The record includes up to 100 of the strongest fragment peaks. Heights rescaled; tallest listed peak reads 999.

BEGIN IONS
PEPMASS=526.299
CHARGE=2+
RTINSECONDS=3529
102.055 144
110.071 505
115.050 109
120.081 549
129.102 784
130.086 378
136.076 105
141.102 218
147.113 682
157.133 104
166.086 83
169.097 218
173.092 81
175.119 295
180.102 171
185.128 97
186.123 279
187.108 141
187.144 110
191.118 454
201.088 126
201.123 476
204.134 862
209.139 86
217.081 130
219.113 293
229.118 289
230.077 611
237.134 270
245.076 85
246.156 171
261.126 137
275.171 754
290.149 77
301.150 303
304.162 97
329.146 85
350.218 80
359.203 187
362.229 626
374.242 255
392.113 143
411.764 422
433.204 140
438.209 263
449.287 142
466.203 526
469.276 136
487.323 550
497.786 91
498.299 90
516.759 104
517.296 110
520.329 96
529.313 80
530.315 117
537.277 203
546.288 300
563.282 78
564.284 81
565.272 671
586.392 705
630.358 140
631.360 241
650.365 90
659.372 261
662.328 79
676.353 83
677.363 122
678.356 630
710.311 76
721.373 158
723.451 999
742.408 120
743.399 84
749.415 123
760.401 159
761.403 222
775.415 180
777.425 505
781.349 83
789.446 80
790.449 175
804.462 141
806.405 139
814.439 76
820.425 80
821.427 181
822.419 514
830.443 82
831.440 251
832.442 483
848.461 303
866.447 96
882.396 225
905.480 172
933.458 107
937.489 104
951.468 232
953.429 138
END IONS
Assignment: GGDVHVLVAGK
Reliability: 99%
Modifications: none | Elemental formula: C46H78N14O14 | Theoretical neutral mass: 1050.5822 Da | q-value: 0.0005
Annotated peaks: imm(H) at 110.071 | b2 at 115.050 | y1-H2O at 129.102 | y1-NH3 at 130.086 | y1 at 147.113 | y2-H2O at 186.123 | y2-NH3 at 187.108 | y2 at 204.134 | internal VH-CO at 209.139 | b3 at 230.077 | internal VH at 237.134 | y3 at 275.171 | a4 at 301.150 | b4 at 329.146 | internal HVL at 350.218 | y7^2+ at 362.229 | y4 at 374.242 | y8^2+ at 411.764 | a5 at 438.209 | internal VHVL at 449.287 | b5 at 466.203 | y9^2+ at 469.276 | y5 at 487.323 | y10^2+ at 497.786 | precursor-H2O^2+ at 517.296 | a6 at 537.277 | b6 at 565.272 | y6 at 586.392 | a7 at 650.365 | b7 at 678.356 | y7 at 723.451 | b8 at 777.425 | b9-H2O at 830.443 | b9 at 848.461 | b10 at 905.480

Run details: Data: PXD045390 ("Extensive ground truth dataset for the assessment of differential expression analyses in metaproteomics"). Digestion of the proteins employed trypsin. Instrument: Orbitrap Exploris 480 (fragmentation by HCD).